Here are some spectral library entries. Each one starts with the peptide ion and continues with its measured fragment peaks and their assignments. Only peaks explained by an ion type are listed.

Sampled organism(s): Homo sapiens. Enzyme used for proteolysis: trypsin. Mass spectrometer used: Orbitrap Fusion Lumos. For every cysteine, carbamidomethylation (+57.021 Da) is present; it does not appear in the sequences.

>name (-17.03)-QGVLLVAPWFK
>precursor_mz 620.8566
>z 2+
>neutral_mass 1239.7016
 Peak m/z    height assignment
  120.080      6362     Imm-F
  199.181       960 int. LL-CO
  227.174      1106   int. LL
  240.133      1027        a3
  284.139      1831   int. PW
  294.181      3394        y2
  353.218      8345        a4
  381.213      9194        b4
  480.259      1355        y3
  494.296      4270        b5
  577.313      9399        y4
  648.349      8037        y5
  747.417     10000        y6
  860.502      3872        y7
ID confidence: 0.99